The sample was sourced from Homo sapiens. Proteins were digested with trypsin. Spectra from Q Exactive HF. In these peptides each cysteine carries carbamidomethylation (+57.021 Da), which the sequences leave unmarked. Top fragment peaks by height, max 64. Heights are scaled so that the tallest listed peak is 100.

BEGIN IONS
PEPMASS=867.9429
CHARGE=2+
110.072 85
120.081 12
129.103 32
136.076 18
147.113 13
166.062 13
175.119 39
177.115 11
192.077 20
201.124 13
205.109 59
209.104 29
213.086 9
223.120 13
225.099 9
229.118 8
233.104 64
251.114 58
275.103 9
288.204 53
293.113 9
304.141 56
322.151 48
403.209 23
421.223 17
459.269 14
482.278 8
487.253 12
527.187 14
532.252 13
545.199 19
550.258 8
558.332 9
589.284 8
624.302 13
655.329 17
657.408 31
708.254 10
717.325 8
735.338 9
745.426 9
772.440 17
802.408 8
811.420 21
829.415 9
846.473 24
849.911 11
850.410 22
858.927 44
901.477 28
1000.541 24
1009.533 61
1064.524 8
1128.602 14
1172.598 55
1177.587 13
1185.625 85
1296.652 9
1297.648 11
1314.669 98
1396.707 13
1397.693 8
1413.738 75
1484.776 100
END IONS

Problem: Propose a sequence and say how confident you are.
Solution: (ac)-AHAVEGQVEDVVGNLR
Confidence in the match: 0.90

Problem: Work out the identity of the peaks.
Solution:
  110.072 imm(H)
  175.119 y1
  201.124 internal VE-CO
  209.104 internal HA
  223.120 a2
  229.118 internal VE
  233.104 b2-H2O
  251.114 b2
  288.204 y2
  304.141 b3-H2O
  322.151 b3
  403.209 b4-H2O
  421.223 b4
  459.269 y4
  532.252 b5-H2O
  550.258 b5
  558.332 y5
  589.284 b11^2
  657.408 y6
  735.338 b7
  772.440 y7
  802.408 y15-H2O^2
  811.420 y15^2
  901.477 y8
  1000.541 y9
  1128.602 y10
  1185.625 y11
  1296.652 y12-H2O
  1297.648 y12-NH3
  1314.669 y12
  1396.707 y13-NH3
  1413.738 y13
  1484.776 y14

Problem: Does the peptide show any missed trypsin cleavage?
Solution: Missed sites: 0.

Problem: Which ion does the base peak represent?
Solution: m/z: 1484.776 | Ion: y14 | Description: the last 14 residues (AVEGQVEDVVGNLR), charge 1+

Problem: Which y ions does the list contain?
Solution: y1, y2, y4, y5, y6, y7, y8, y9, y10, y11, y12, y13, y14 and y15.

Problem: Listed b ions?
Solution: b2, b3, b4, b5, b7 and b11.